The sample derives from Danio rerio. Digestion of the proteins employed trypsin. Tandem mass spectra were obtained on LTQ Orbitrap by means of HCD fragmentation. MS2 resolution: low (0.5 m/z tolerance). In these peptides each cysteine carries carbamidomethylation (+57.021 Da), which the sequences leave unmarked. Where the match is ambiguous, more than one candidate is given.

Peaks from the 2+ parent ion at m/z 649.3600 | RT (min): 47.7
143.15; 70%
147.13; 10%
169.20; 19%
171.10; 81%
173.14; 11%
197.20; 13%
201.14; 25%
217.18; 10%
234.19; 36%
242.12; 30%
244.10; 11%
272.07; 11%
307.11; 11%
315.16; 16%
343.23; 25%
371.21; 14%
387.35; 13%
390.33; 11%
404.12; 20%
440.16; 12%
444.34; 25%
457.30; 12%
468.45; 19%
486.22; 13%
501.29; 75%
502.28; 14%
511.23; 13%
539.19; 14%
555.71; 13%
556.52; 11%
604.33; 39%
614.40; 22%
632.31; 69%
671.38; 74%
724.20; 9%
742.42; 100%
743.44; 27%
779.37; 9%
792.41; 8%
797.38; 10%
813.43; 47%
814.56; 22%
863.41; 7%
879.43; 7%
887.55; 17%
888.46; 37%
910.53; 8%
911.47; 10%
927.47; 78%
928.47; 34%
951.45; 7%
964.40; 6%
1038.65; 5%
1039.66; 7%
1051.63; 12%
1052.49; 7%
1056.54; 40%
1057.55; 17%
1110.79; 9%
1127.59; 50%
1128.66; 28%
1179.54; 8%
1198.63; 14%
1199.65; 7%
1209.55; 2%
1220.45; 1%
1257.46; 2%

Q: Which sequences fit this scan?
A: VAAENAAGIGPISK (high, 99%)

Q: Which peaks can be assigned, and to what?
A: 147.13 (y1 +K); 234.19 (y2 +S); 444.34 (y4 +PI); 501.29 (y5 +G); 614.40 (y6 +I); 671.38 (y7 +G); 742.42 (y8 +A); 813.43 (y9 +A); 927.47 (y10 +N); 1056.54 (y11 +E); 1127.59 (y12 +A); 1198.63 (y13 +A); 171.10 (b2 +VA); 242.12 (b3 +A); 371.21 (b4 +E); 797.38 (b9); 951.45 (b11 +GP); 217.18 (y2-NH3); 910.53 (y10-NH3); 1038.65 (y11-H2O); 1039.66 (y11-NH3); 539.19 (b6-NH3); 779.37 (b9-H2O); 143.15 (a2); 343.23 (a4); 457.30 (a5); 502.28 (y5 iso1); 743.44 (y8 iso1); 814.56 (y9 iso1); 928.47 (y10 iso1); 1057.55 (y11 iso1); 1128.66 (y12 iso1); 1199.65 (y13 iso1)

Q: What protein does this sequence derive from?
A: Titin isoform X1 (ttn.2, A0AC58GHF7), residues 25442 to 25455.

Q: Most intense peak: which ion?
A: m/z 742.42 is identified as y8, representing the last 8 residues (AGIGPISK), charge 1+.